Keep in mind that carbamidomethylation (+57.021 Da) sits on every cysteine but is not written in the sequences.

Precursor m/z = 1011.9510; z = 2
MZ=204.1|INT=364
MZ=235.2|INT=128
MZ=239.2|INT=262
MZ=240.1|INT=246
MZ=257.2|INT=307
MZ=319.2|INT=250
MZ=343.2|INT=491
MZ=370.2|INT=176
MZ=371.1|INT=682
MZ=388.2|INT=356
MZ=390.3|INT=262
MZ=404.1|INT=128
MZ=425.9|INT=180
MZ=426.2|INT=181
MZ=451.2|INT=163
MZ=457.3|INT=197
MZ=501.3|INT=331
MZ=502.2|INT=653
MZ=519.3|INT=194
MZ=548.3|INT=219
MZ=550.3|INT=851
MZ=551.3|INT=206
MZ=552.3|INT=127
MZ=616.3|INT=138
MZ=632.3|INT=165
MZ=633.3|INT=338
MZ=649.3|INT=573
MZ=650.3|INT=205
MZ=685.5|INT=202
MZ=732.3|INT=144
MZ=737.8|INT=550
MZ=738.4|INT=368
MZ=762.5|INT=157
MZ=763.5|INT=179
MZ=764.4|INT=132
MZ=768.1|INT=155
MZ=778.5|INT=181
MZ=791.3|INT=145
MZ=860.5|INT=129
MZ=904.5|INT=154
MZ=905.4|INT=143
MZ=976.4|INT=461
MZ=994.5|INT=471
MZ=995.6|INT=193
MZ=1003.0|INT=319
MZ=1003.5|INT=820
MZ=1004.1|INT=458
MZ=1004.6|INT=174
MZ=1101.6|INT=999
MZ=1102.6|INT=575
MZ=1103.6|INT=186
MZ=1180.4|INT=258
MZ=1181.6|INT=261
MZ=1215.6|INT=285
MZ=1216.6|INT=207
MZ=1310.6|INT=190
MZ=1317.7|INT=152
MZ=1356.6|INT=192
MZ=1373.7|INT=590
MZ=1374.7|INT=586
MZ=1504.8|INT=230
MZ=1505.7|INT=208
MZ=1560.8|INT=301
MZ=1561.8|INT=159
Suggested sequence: QQMMMGTNPNQIVCADGK (prob. 99%)
Monoisotopic mass: 2021.8791 Da | Precursor error: +4.1 ppm | Matched intensity: 56% | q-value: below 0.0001 | Protein match: Uncharacterized protein (Nmar_1370, A9A2M7) | Species: Nitrosopumilus maritimus | Measured neutral mass: 2021.887 Da | Stretches of unproven order: G6-T7, N10-Q11, G17-K18
Fragment matches: y10 1101.6 | y5 550.3 | b3-NH3 371.1 | b4-NH3 502.2 | y13 1373.7 | y13 iso1 1374.7 | y10 iso1 1102.6 | y6 649.3 | y2 204.1 | b3 388.2 | b5-NH3 633.3 | b4-H2O 501.3 | prec-H2O 2+ 1003.0 | b2 257.2 | y11 1215.6 | y4 390.3 | b2-H2O 239.2 | y3 319.2 | y14 1504.8 | y14 iso1 1505.7 | y11 iso1 1216.6 | b5 650.3 | b4 519.3 | b12-H2O or y13-NH3 1356.6 | b3-H2O 370.2 | y9 1004.6 | b5-H2O or y6-NH3 632.3 | y7 762.5 | b8-H2O 904.5 | b7-NH3 791.3

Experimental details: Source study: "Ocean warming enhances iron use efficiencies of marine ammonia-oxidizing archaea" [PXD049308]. Species of origin: Nitrosopumilus maritimus SCM1. Recorded for this sample: strain: SCM1; material: whole cells; medium: trace metal clean medium with 1 mM ammonia. Cleavage enzyme: trypsin. Instrument | Orbitrap Fusion. Expect fragment mass errors of up to 0.5 m/z.